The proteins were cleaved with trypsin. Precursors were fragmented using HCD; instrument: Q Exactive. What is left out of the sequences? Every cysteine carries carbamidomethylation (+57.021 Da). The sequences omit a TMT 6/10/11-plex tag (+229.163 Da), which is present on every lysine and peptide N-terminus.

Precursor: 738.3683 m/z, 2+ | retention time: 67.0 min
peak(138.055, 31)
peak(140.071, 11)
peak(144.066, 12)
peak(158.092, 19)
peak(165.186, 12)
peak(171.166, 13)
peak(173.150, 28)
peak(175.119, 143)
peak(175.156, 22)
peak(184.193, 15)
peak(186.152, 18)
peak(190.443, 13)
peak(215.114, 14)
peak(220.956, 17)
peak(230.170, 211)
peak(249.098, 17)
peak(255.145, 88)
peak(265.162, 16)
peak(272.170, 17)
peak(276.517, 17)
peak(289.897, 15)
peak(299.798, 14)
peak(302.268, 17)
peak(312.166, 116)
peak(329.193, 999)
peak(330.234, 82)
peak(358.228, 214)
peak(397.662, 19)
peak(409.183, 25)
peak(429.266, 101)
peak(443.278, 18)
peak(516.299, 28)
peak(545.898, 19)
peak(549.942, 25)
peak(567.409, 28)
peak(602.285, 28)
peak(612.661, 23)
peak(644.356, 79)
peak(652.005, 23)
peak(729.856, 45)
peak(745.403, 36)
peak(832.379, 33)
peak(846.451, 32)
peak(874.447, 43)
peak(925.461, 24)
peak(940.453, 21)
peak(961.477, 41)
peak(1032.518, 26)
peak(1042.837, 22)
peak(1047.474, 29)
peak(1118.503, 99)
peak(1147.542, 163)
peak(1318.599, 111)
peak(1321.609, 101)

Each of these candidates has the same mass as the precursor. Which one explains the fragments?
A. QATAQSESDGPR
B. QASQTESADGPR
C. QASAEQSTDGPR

Answer: B
Looking at matched b and y ions, we get 9 for A, 16 for B and 10 for C.

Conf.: high, 99%
Identified fragments: y3 = 329.193 | b1 = 358.228 | tag ion = 230.170 | b9 = 1147.542 | y1 = 175.119 | y3-NH3 = 312.166 | b2 = 429.266 | y11 = 1118.503 | y2-NH3 = 255.145 | a1 = 330.234 | b4 = 644.356 | precursor-NH3^2 = 729.856 | b6 = 874.447 | b7 = 961.477 | b5 = 745.403 | y8 = 832.379 | a6 = 846.451 | y10 = 1047.474 | b3 = 516.299 | y6 = 602.285 | b8 = 1032.518 | y1-NH3 = 158.092 | y2 = 272.170